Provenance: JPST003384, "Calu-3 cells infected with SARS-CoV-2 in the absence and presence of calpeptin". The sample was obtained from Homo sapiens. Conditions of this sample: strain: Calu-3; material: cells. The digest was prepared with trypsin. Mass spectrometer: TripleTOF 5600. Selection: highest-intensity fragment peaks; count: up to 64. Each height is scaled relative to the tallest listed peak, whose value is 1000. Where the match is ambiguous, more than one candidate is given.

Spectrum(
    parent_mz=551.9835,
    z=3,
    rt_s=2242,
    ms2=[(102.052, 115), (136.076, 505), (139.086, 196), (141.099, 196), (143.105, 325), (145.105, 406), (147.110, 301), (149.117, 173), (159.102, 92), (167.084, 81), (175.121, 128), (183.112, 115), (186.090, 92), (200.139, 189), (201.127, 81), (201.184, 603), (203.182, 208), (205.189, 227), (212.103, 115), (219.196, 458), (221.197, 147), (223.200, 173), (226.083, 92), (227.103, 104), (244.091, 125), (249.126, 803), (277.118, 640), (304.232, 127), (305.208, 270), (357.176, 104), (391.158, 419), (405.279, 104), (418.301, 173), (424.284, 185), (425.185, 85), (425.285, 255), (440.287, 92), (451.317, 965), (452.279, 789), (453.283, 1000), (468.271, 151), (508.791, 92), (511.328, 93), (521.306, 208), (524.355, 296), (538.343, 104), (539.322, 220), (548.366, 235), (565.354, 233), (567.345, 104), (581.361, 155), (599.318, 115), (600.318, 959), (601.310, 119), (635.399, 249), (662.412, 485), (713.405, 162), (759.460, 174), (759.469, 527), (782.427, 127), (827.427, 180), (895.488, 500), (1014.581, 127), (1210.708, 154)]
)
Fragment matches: {"y1": 451.317, "y2": 565.354, "y3": 662.412, "y4": 759.469, "b1": 452.279, "b2": 539.322, "b5": 895.488, "b2-H2O": 521.306, "a1": 424.284, "a2": 511.328, "int(LQD)": 357.176}
Suggested sequence: [iTRAQ8plex]-FSLQDPPNK[iTRAQ8plex] 0.99
Modified residues: an iTRAQ 8-plex tag on the N-terminus and an iTRAQ 8-plex tag on K9
Molecular formula: C61[13C]14H120N18[15N]2O21
Explained intensity: 25%
Backbone bonds with an ion: 6 of 8
Observed mass: 1652.929 Da
Order taken from the database: L3-D5